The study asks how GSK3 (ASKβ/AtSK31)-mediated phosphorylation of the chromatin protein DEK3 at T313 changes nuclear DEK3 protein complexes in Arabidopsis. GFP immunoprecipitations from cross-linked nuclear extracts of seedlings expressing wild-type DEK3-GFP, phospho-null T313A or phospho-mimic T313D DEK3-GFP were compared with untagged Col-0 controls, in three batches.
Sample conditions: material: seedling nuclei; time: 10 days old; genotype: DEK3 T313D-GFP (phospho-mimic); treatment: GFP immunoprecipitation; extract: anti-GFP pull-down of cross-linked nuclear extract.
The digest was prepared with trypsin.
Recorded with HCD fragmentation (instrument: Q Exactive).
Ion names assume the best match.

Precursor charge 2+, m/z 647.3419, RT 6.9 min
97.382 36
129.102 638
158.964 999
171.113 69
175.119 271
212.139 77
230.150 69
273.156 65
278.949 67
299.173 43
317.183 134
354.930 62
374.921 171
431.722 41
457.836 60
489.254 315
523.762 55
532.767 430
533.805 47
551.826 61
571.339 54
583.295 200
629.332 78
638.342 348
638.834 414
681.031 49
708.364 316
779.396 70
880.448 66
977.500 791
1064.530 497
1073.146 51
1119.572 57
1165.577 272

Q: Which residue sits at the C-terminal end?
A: It is arginine (R).

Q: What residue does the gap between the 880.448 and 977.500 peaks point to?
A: Gap: 97.052 | Match: proline (P) | Residue mass: 97.053

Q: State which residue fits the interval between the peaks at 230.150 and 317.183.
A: Gap: 87.033 | Match: serine (S) | Residue mass: 87.032

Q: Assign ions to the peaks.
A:
175.12  y1
708.36  y7
779.40  y8
880.45  y9
977.50  y10
489.25  y10(2+)
1064.53  y11
532.77  y11(2+)
1165.58  y12
583.30  y12(2+)
230.15  b2
317.18  b3
1119.57  b12
431.72  y9-H2O(2+)
523.76  y11-H2O(2+)
212.14  b2-H2O
299.17  b3-H2O
638.34  parent-H2O(2+)
638.83  parent-NH3(2+)

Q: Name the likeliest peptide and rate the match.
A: KTSPTAGSSSSKR - confident

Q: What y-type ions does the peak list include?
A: y1, y7, y8, y9, y10, y11 and y12.

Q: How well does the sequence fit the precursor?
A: From the calculated m/z, 647.3415, an error of +0.6 ppm follows.

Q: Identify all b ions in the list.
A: b2, b3 and b12.